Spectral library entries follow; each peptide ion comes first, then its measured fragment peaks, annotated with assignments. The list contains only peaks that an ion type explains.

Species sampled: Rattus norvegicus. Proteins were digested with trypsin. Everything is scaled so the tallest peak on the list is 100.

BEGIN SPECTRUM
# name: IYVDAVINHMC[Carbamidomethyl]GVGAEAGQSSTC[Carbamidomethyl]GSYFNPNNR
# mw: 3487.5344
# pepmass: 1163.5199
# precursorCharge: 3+
[101.071, 12] imm(Q)
[102.055, 6] imm(E)
[110.071, 8] imm(H)
[120.081, 6] imm(F)
[129.066, 11] int. GA
[133.043, 7] imm(C(cam))
[136.075, 50] imm(Y)
[175.119, 20] y1
[186.087, 9] int. GQ
[201.086, 6] int. AE
[212.102, 7] int. NP
[249.159, 45] a2
[252.108, 6] int. NH
[257.123, 7] int. AGQ
[258.107, 9] int. GAE
[272.134, 4] y2-NH3
[273.118, 3] int. GQS
[277.154, 36] b2
[286.139, 14] int. VDA
[289.161, 7] y2
[305.090, 5] int. C[Carbamidomethyl]GS
[326.145, 5] int. NPN
[329.145, 5] int. GAEA
[378.163, 10] int. YVD
[385.207, 4] int. VDAV
[399.222, 5] int. DAVI
[403.203, 3] y3
[449.203, 9] int. YVDA
[483.229, 18] y4-NH3
[500.256, 100] y4
[562.284, 7] b5
[597.271, 9] y5-NH3
[614.298, 36] y5
[661.350, 7] b6
[761.366, 26] y6
[924.427, 15] y7
[1011.458, 8] y8
[1025.536, 6] b9
[1068.483, 23] y9
[1228.517, 16] y10
[1316.599, 6] b11
[1329.564, 12] y11
[1373.623, 5] b12
[1416.589, 11] y12
[1417.594, 13] y12 M+1
[1472.688, 7] b13
[1503.621, 14] y13
END SPECTRUM
Confidence: secure

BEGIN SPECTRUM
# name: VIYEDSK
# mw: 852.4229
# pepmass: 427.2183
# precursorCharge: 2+
[129.102, 47] y1-H2O
[130.086, 17] y1-NH3
[136.075, 60] imm(Y)
[147.113, 28] y1
[185.164, 100] a2
[213.159, 11] b2
[216.134, 14] y2-H2O
[234.144, 73] y2
[331.160, 5] y3-H2O
[349.171, 33] y3
[408.140, 13] int. YED
[460.202, 10] y4-H2O
[478.214, 16] y4
[641.276, 40] y5
[754.360, 8] y6
END SPECTRUM
Confidence: secure